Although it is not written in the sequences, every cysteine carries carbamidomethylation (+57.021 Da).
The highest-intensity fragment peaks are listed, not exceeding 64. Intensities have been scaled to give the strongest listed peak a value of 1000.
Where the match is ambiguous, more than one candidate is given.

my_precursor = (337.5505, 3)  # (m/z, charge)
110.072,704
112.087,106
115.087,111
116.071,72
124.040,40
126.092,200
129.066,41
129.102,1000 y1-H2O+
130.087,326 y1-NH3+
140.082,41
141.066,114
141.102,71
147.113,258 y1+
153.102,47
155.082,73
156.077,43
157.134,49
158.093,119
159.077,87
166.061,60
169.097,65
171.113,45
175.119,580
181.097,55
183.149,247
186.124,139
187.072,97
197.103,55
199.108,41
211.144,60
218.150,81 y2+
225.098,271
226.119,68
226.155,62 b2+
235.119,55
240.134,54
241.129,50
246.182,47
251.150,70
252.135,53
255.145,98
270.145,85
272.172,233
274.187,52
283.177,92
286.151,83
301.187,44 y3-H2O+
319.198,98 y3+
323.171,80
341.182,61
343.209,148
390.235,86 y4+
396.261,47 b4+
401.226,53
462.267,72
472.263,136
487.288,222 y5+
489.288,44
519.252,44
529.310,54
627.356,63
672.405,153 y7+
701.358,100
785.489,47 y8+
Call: KPIGKPATAK (confident)
Monoisotopic mass: 1009.6284 Da | Error: +1.2 ppm | Intensity explained: 30% | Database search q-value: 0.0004 | From protein: Dihydroxyacetone phosphate acyltransferase (Gnpat, P98192) | Organism: Mus musculus | Measured neutral mass: 1009.630 Da | Order not shown by the fragments: K1-P2

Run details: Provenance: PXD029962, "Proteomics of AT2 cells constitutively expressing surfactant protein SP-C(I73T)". Sample organism: Mus musculus. Sample details: strain: C57BL/6J; material: isolated lung alveolar type 2 cells; genotype: Sftpc I73T knock-in (I73T/CreERT). Digestion was done with trypsin. Instrument and fragmentation method: Q Exactive HF, HCD.